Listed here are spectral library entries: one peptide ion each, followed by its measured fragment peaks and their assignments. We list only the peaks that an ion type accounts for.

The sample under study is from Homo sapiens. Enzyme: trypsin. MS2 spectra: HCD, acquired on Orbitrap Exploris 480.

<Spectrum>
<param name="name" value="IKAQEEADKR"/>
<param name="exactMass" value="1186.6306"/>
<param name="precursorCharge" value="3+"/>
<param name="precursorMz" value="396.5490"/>
<productMz>112.087 152.110 175.118 200.102 200.138 245.141 258.108 300.657 303.213 328.198 329.145 358.855 365.178 418.240 429.207 429.701 438.214 464.727 473.732 489.277 537.775 600.308 618.318 729.346 747.360 858.397 875.416 946.450</productMz>
<I>4 4 42 30 11 9 6 11 100 5 5 8 6 12 13 32 6 10 26 18 34 6 23 9 57 9 12 19</I>
<annotation>"immonium R-NH3" "y(2)++" "y(1)" "int. AQ" "int. KA" "y(4)++" "int. QE" "y(5)-H2O++" "y(2)" "int. KAQ" "int. AQE" "y(9)+++" "y(6)-H2O++" "y(3)" "y(7)-H2O++" "y(7)-NH3++" "y(7)++" "y(8)-H2O++" "y(8)++" "y(4)" "y(9)++" "y(5)-H2O" "y(5)" "y(6)-H2O" "y(6)" "y(7)-NH3" "y(7)" "y(8)"</annotation>
</Spectrum>
Conf.: 99%

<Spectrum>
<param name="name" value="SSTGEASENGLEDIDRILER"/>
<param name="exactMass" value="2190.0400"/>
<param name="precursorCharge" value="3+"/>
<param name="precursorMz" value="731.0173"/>
<productMz>131.082 141.066 147.076 157.061 159.076 175.071 175.118 187.071 201.086 217.082 258.108 270.107 288.117 315.130 343.719 359.156 417.246 457.773 515.290 579.806 636.347 664.861 686.429 721.882 777.399 784.427 786.401 821.407 829.918 856.427 856.932 865.438 897.518 914.543 920.955 929.959 949.466 949.957 958.469 1008.993 1141.578</productMz>
<I>6 6 20 6 19 16 28 12 4 4 22 17 16 7 10 4 4 14 9 5 4 23 15 38 8 4 26 9 94 6 10 100 4 5 8 27 7 11 85 30 4</I>
<annotation>"int. TG-CO" "int. TG-H2O" "a(2)" "b(2)-H2O" "int. TG" "b(2)" "y(1)" "int. GE" "int. EA" "int. SE" "b(3)-H2O" "int. TGE-H2O" "int. TGE" "b(4)-H2O" "y(5)++" "int. TGEA" "y(3)" "y(7)++" "y(8)++" "y(9)++" "y(10)++" "y(11)++" "y(5)" "y(12)++" "y(13)-H2O++" "y(6)-NH3" "y(13)++" "y(14)-NH3++" "y(14)++" "y(15)-H2O++" "y(15)-NH3++" "y(15)++" "y(7)-NH3" "y(7)" "y(16)-H2O++" "y(16)++" "y(17)-H2O++" "y(17)-NH3++" "y(17)++" "y(18)++" "y(9)-NH3"</annotation>
</Spectrum>
Conf.: 99%

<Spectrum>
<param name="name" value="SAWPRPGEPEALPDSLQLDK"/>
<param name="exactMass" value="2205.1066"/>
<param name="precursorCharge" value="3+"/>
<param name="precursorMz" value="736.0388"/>
<productMz>129.101 130.086 131.080 147.112 159.076 159.091 173.127 185.091 201.122 213.086 227.102 254.160 262.139 298.138 345.155 375.223 458.240 503.280 537.276 541.261 598.302 654.339 703.397 818.424 853.422 881.417 915.472 931.482 1107.515 1178.553 1263.644 1291.629</productMz>
<I>38 9 13 22 10 100 15 7 10 8 10 7 7 17 8 7 35 7 8 16 6 6 18 15 7 24 96 17 18 36 15 11</I>
<annotation>"y(1)-H2O" "y(1)-NH3" "a(2)" "y(1)" "b(2)" "immonium W" "int. SL-CO" "int. PD-CO" "int. SL" "int. PD" "int. EP" "int. PR" "y(2)" "int. PEA" "b(3)" "y(3)" "y(8)++" "y(4)" "int. PRPGE" "int. PDSLQ" "b(5)" "y(12)-H2O++" "y(6)" "y(7)" "a(8)" "b(8)" "y(8)" "y(17)++" "b(10)" "b(11)" "a(12)" "b(12)"</annotation>
</Spectrum>
Conf.: 99%